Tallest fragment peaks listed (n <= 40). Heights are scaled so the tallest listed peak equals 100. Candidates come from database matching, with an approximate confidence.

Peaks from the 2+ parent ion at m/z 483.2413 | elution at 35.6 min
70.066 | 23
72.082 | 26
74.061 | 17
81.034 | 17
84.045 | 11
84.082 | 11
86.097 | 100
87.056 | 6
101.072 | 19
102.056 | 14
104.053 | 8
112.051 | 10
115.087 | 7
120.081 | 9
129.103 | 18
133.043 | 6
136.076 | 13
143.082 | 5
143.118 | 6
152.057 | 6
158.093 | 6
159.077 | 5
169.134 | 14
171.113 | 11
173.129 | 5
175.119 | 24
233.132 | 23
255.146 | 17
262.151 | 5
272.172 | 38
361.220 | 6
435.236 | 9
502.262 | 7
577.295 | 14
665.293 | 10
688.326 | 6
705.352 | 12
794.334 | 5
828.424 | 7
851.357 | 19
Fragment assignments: y1 +R = 175.119, y2 +S = 262.151, y3 +V = 361.220, y5 +SE = 577.295, y6 +Q = 705.352, y1-NH3 = 158.093, y6-NH3 = 688.326, a2 = 233.132, imm. V = 72.082, imm. E-H2O = 84.045, imm. L/I = 86.097, imm. Q = 101.072, imm. E = 102.056, imm. M = 104.053
Call: M[Oxidation]LQSEVSR (prob. 99%)
PTMs: oxidation on M1
Calculated monoisotopic mass: 964.4648 Da
Mass error: +3.4 ppm
Explained intensity: 48%
Bonds covered: 5 of 7
Observed mass: 964.468 Da

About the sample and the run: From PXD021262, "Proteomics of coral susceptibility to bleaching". Sample conditions: organism: Montipora capitata; material: coral tissue and skeletal matrix. The digestion used trypsin. Which instrument and fragmentation? Q Exactive and HCD.